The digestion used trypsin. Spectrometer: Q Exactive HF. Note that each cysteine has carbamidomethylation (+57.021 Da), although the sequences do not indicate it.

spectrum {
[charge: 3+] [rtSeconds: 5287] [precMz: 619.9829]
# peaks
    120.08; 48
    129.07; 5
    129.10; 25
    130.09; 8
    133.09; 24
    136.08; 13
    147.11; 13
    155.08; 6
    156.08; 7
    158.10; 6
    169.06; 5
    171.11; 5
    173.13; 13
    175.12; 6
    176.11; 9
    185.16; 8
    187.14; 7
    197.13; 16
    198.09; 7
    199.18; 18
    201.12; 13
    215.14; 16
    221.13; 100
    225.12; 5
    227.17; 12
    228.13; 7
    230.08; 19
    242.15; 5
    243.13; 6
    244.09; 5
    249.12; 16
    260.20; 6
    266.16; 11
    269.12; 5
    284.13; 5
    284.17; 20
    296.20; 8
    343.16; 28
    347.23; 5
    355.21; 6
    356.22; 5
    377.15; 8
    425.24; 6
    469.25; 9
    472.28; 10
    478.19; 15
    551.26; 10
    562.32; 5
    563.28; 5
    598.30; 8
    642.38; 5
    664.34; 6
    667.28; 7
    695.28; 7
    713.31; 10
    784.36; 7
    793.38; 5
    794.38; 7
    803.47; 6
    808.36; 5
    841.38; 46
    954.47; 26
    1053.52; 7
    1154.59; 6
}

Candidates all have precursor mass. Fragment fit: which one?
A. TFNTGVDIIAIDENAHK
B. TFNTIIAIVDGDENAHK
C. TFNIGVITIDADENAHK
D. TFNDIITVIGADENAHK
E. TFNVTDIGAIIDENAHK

D. Matched b and y ions stand at 7 for A, 7 for B, 8 for C, 12 for D and 8 for E.

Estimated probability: 99%
Marked peaks: 120.08 is immonium F | 129.07 is int GA | 129.10 is y1-18 | 130.09 is y1-17 | 147.11 is y1 | 171.11 is int IG | 173.13 is int TV-28 | 187.14 is int IT-28 | 197.13 is int IT-18 | 199.18 is int II-28 | 201.12 is int TV | 215.14 is int IT | 221.13 is a2 | 227.17 is int II | 230.08 is int ND | 242.15 is int IGA | 244.09 is int EN | 249.12 is b2 | 266.16 is y2-18 | 284.17 is y2 | 343.16 is int NDI | 355.21 is y3 | 377.15 is int FND | 469.25 is y4 | 478.19 is b4 | 598.30 is y5 | 784.36 is y7 | 841.38 is y8 | 954.47 is y9 | 1053.52 is y10 | 1154.59 is y11